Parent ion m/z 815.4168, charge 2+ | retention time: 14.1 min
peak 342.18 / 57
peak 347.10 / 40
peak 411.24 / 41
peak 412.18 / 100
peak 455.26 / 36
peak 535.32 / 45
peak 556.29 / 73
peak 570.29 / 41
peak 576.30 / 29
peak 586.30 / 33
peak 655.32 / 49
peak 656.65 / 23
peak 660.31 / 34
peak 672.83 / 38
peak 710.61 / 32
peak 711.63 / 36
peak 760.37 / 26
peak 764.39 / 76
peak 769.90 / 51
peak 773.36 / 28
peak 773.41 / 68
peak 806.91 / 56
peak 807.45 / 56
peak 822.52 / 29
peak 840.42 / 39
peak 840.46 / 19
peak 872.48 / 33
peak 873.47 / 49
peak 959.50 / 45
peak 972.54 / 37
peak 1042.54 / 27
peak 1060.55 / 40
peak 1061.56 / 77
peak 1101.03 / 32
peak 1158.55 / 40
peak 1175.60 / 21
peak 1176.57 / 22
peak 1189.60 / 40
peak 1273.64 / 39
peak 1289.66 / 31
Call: [Carbamidomethyl]-GNLLDTSVEQDLIR, probability 0.40
Fragment matches:
peak 342.18 / 57 b3+
peak 347.10 / 40 ?
peak 411.24 / 41 ?
peak 412.18 / 100 ?
peak 455.26 / 36 b4+
peak 535.32 / 45 ?
peak 556.29 / 73 ?
peak 570.29 / 41 b5+
peak 576.30 / 29 ?
peak 586.30 / 33 ?
peak 655.32 / 49 ?
peak 656.65 / 23 ?
peak 660.31 / 34 ?
peak 672.83 / 38 ?
peak 710.61 / 32 ?
peak 711.63 / 36 ?
peak 760.37 / 26 ?
peak 764.39 / 76 ?
peak 769.90 / 51 ?
peak 773.36 / 28 ?
peak 773.41 / 68 y6+
peak 806.91 / 56 prec-NH3++
peak 807.45 / 56 ?
peak 822.52 / 29 ?
peak 840.42 / 39 b8-NH3+
peak 840.46 / 19 ?
peak 872.48 / 33 y7+
peak 873.47 / 49 ?
peak 959.50 / 45 y8+
peak 972.54 / 37 ?
peak 1042.54 / 27 y9-H2O+
peak 1060.55 / 40 y9+
peak 1061.56 / 77 ?
peak 1101.03 / 32 ?
peak 1158.55 / 40 y10-NH3+
peak 1175.60 / 21 y10+
peak 1176.57 / 22 ?
peak 1189.60 / 40 ?
peak 1273.64 / 39 ?
peak 1289.66 / 31 ?

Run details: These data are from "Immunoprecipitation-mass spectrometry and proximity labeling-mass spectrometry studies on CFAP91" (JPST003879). Sample source (organism): Mus musculus. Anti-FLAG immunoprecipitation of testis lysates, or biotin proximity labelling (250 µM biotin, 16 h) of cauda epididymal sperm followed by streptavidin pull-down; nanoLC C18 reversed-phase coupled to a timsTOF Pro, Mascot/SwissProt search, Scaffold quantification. Sample details: method: nanoLC-MS/MS, timsTOF Pro. Proteins were proteolysed with trypsin.